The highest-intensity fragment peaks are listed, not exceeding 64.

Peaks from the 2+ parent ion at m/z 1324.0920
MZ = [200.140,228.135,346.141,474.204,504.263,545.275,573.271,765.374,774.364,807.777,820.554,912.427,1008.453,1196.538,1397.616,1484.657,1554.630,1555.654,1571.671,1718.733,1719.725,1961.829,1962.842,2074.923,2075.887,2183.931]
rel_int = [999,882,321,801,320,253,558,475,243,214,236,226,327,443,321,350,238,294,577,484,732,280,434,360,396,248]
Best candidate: NIMDVLNEFSSSNGMNENFDELK 99%
Mods: none
Theoretical neutral mass: 2646.1578 Da
Error: +4.4 ppm
Explained intensity: 82%
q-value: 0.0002
Precursor neutral mass: 2646.169 Da
Assigned peaks:
200.140	a2
228.135	b2
474.204	b4
1719.725	y15 13C
1571.671	y14
573.271	b5
1718.733	y15
765.374	y6
1196.538	y10
1962.842	y17 13C
2074.923	y18
1484.657	y13
1008.453	y8
1397.616	y12
504.263	y4
1961.829	y17
545.275	a5
1554.630	y14-NH3
912.427	b8-NH3

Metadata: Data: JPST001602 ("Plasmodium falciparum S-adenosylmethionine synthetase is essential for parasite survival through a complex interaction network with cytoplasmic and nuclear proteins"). Sample conditions: organism: Plasmodium falciparum; strain: NF54; extract: streptavidin pull-down of biotinylated proteins; method: nanoLC-MS/MS Orbitrap Exploris 480 DDA positive mode. Proteins were proteolysed with trypsin. How were the ions fragmented? By HCD.